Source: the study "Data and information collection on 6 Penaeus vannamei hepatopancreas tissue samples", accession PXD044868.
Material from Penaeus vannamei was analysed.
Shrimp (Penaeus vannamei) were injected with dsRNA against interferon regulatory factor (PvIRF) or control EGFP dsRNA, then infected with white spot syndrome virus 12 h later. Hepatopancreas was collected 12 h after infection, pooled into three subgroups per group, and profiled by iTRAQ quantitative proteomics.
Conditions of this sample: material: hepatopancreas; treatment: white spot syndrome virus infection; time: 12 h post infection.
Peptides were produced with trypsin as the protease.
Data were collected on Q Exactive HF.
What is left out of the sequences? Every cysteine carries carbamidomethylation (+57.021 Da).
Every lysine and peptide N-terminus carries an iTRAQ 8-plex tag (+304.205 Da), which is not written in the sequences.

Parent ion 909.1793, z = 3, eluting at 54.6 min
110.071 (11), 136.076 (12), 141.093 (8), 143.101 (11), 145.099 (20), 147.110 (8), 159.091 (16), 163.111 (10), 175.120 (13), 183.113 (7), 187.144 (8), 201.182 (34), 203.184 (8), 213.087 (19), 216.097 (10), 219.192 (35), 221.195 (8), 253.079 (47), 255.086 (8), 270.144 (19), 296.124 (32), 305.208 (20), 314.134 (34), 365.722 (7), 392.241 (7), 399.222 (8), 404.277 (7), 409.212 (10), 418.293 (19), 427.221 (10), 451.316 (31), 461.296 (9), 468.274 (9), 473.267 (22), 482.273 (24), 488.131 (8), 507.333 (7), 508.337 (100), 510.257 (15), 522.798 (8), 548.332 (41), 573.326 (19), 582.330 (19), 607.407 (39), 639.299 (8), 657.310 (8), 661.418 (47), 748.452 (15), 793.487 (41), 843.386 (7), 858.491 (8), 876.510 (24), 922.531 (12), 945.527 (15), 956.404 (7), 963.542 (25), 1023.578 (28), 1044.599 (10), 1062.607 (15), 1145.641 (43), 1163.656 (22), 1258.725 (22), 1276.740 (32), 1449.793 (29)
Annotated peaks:
159.09 → imm(W)
213.09 → internal PD
216.10 → internal SQ
296.12 → internal PDT-H2O
314.13 → internal PDT
392.24 → b1
427.22 → internal TLPD
451.32 → y1
508.34 → y2
548.33 → b3
607.41 → y3
657.31 → internal PDTITE
661.42 → b4
748.45 → b5
793.49 → y4
858.49 → b6-H2O
876.51 → b6
922.53 → y5
945.53 → b7-H2O
963.54 → b7
1023.58 → y6
1044.60 → b8-H2O
1062.61 → b8
1145.64 → b9-H2O
1163.66 → b9
1258.73 → b10-H2O
1276.74 → b10
1449.79 → y10
Assignment: SGVLSQSVTLPDTITEWVGK
Match confidence: near certain
Mass error: +0.1 ppm
Explained intensity: 60%
Bond coverage: 15 of 19
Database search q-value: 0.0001
Termini: one end was not made by the enzyme
Residues the ladder does not order: G2-V3, P11-I14